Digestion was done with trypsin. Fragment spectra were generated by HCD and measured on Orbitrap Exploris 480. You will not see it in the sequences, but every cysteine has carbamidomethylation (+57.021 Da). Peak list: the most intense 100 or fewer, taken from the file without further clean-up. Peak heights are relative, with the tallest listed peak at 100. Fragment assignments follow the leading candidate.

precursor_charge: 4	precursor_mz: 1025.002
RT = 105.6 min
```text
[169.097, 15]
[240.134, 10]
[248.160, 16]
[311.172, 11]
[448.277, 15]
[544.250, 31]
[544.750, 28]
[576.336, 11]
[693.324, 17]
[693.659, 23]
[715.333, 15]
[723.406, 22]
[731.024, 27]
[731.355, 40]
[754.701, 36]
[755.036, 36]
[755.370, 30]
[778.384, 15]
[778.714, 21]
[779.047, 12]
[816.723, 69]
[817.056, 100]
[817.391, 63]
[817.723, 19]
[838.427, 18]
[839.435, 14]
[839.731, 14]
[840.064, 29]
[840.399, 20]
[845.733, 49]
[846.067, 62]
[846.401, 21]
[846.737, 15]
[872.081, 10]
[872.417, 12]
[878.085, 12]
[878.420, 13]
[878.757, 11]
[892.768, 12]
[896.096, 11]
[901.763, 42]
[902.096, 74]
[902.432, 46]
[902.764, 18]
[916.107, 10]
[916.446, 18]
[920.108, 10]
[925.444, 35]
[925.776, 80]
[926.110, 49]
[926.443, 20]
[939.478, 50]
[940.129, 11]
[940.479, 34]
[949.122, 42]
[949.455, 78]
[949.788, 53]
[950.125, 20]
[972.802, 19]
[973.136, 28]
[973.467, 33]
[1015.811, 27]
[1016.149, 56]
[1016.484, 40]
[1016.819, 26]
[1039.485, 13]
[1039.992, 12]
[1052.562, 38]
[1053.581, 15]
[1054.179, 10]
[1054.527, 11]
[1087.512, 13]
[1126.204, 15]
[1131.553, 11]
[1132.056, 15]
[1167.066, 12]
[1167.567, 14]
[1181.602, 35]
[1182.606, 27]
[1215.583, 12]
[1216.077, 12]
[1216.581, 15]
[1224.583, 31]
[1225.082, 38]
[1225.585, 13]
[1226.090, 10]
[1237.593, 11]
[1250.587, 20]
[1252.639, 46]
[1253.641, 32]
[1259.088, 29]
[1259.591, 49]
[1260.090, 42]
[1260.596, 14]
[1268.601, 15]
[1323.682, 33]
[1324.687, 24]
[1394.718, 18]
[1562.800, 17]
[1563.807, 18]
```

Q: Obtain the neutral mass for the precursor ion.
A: 4095.979 Da, i.e. (m/z − 1.00728) × 4.

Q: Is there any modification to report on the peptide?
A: Negative.

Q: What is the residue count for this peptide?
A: The peptide has 38 residues.

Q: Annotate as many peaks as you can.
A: 817.056 (b22+++ M+1), 925.776 (b26+++ M+1), 949.455 (b27+++ M+1), 902.096 (b25+++ M+1), 816.723 (b22+++), 817.391 (b22+++ M+2), 846.067 (b23+++ M+1), 1016.149 (b29+++ M+1), 949.788 (b27+++ M+2), 939.478 (y8+), 845.733 (b23+++), 1259.591 (b23-NH3++), 926.110 (b26+++ M+2), 1252.639 (y11+), 902.432 (b25+++ M+2), 901.763 (b25+++), 1260.090 (b23-NH3++ M+1), 949.122 (b27+++), 731.355 (b19+++ M+1), 1016.484 (b29+++ M+2), 1052.562 (y9+), 1225.082 (b22++ M+1), 755.036 (b20+++ M+1), 754.701 (b20+++), 925.444 (b26+++), 1181.602 (y10+), 940.479 (y8+ M+1), 1323.682 (y12+), 973.467 (b28+++ M+2), 1253.641 (y11+ M+1), 544.250 (b9++), 1224.583 (b22++), 755.370 (b20+++ M+2), 1259.088 (b23-H2O++), 544.750 (b9++ M+1), 973.136 (b28+++ M+1), 731.024 (b19+++), 1182.606 (y10+ M+1), 1015.811 (b29+++), 1016.819 (b29+++ M+3), 1324.687 (y12+ M+1), 693.659 (b18+++ M+1), 723.406 (y6+), 846.401 (b23+++ M+2), 778.714 (b21+++ M+1), 926.443 (b26+++ M+3), 950.125 (b27+++ M+3), 817.723 (b22+++ M+3), 972.802 (b28+++), 902.764 (b25+++ M+3), 1563.807 (y15+ M+1), 838.427 (y7+), 1394.718 (y13+), 1562.800 (y15+), 693.324 (b18+++), 248.160 (y2+), 169.097 (int(PA)), 448.277 (y4+), 1132.056 (b20++ M+1), 715.333 (b12++), 778.384 (b21+++), 846.737 (b23+++ M+3), 1216.581 (b22-H2O++ M+2), 839.435 (y7+ M+1), 1260.596 (b23-NH3++ M+2), 1167.567 (b21++ M+1), 1225.585 (b22++ M+2), 1039.485 (b18++), 878.420 (b24+++ M+1), 1215.583 (b22-H2O++), 1167.066 (b21++), 779.047 (b21+++ M+2), 1216.077 (b22-H2O++ M+1), 1039.992 (b18++ M+1), 878.085 (b24+++), 576.336 (y5+), 1131.553 (b20++), 878.757 (b24+++ M+2), 311.172 (int(PAAA)), 1226.090 (b22++ M+3), 240.134 (int(PAA))

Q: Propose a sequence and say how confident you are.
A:
* AERRSWGEDARDALAYTELAADSPAAAAELTDFQTVTK (99%)